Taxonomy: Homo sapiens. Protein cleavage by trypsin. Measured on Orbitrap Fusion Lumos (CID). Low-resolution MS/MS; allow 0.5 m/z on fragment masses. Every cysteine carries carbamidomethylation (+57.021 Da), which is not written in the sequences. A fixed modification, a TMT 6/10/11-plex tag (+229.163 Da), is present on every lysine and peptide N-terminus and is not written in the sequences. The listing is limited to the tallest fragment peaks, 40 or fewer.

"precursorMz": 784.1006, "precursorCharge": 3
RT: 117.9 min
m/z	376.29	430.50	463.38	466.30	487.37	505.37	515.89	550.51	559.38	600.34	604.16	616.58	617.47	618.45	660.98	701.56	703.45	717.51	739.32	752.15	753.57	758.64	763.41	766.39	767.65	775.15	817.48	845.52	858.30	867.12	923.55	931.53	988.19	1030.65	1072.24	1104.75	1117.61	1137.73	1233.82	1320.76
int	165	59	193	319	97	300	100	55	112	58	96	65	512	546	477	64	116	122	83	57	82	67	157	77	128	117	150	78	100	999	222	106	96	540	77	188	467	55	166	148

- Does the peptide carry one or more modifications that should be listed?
  Yes - oxidation on M3.

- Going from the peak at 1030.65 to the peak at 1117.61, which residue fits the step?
  The separation is 86.96, consistent with serine (S) at residue mass 87.03.

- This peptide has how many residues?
  Number of residues: 17.

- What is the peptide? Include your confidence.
  VVM[Oxidation]GNNAVSPYQQVIEK
Confidence: high

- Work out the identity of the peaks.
  376.29 = y1 | 505.37 = y2 | 618.45 = y3 | 717.51 = y4 | 845.52 = y5 | 1233.82 = y8 | 617.47 = y8²⁺ | 1320.76 = y9 | 660.98 = y9²⁺ | 931.53 = b7 | 466.30 = b7²⁺ | 1030.65 = b8 | 515.89 = b8²⁺ | 1117.61 = b9 | 559.38 = b9²⁺ | 753.57 = b12²⁺ | 817.48 = b13²⁺ | 867.12 = b14²⁺ | 923.55 = b15²⁺ | 988.19 = b16²⁺ | 600.34 = y3-H2O | 701.56 = y10-H2O²⁺ | 550.51 = b9-H2O²⁺ | 487.37 = y2-H2O or y6²⁺